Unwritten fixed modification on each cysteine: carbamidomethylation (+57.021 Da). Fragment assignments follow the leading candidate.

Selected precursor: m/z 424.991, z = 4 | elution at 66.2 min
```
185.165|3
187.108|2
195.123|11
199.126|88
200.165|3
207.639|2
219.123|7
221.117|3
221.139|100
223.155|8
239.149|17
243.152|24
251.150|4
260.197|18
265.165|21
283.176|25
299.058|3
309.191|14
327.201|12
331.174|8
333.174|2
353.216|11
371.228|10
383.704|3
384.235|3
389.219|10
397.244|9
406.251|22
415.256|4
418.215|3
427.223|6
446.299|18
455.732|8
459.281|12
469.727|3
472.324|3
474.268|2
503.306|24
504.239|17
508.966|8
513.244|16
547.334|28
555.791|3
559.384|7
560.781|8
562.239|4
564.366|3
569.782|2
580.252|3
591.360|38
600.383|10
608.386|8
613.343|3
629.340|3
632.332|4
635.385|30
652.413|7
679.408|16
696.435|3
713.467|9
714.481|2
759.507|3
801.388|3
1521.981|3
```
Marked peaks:
* 260.20 = y2
* 446.30 = y4
* 469.73 = b8++
* 504.24 = b9-H2O++
* 508.97 = y13+++
* 513.24 = b9++
* 559.38 = y5
* 560.78 = b10-H2O++
* 569.78 = b10++
* 759.51 = y7
* 801.39 = b7
Best hit: GDVREPFHSILSVLK
Probability correct: 0.90
Could also be: nothing close
PTMs: none | Chemical formula: C77H125N21O22 | Calculated monoisotopic mass: 1695.9308 Da | Bond coverage: 7 of 14 | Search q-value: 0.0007 | Measured neutral mass: 1695.935 Da | Residues whose order the peaks leave open: G1-D2, V3-F7, S12-V13, L14-K15

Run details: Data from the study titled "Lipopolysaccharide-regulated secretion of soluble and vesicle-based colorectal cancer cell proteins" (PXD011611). Species: Homo sapiens. Experimental condition: health: colorectal cancer. Protease used: trypsin. Fragmentation: HCD; instrument: Q Exactive.